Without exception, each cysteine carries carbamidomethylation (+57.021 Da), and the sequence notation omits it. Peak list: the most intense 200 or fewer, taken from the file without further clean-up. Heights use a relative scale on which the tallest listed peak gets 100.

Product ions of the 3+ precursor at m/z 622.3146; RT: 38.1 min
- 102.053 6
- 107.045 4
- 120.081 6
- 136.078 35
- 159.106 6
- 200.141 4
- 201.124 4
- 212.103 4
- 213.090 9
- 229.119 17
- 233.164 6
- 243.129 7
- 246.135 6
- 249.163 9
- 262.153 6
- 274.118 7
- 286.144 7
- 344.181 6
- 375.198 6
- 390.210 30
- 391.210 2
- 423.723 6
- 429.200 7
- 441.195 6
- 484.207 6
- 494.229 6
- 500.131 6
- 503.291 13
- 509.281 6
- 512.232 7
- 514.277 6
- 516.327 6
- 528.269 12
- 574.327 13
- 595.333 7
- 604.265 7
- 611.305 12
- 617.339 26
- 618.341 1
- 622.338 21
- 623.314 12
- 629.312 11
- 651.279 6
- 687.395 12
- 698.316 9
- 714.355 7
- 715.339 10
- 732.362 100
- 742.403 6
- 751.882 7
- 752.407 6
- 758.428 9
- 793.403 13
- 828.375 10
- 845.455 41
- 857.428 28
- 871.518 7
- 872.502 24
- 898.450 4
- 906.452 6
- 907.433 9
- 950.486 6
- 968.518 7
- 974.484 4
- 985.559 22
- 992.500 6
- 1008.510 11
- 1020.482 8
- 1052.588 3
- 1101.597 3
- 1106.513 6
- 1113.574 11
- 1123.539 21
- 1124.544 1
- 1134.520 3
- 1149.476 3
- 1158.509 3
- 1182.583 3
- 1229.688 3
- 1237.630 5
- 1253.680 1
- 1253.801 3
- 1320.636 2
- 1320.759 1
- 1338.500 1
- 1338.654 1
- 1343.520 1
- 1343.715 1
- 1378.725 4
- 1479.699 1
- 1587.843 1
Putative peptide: VEGLETLDYLDNLQSR (very strong, 99%)
Molecular formula: C80H129N21O30
Precursor error: +0.3 ppm
Share of listed intensity explained: 51%
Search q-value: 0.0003
Neutral mass: 1863.922 Da
Order not fixed by the main ion series: V1-E2, L4-E5, S15-R16
Ions assigned: 262.153 -> y2 | 390.210 -> y3 | 503.291 -> y4 | 617.339 -> y5 | 732.362 -> y6 | 845.455 -> y7 | 1008.510 -> y8 | 1123.539 -> y9 | 229.119 -> b2 | 286.144 -> b3 | 528.269 -> b5 | 629.312 -> b6 | 742.403 -> b7 | 857.428 -> b8 | 1020.482 -> b9 | 714.355 -> y6-H2O | 715.339 -> y6-NH3 | 1106.513 -> y9-NH3 | 1320.636 -> y11-NH3 | 611.305 -> b6-H2O | 201.124 -> a2 | 992.500 -> a9 | 344.181 -> int(LET) | 429.200 -> int(EGLE) | 136.078 -> immonium Y | 391.210 -> y3 isotope | 618.341 -> y5 isotope | 1124.544 -> y9 isotope

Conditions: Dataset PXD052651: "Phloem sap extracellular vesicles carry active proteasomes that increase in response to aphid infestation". The sample was prepared from Cucumis melo var. momordica. Sample conditions: material: phloem sap extracellular vesicles. The peptides come from proteins digested with trypsin. MS used: TripleTOF 5600.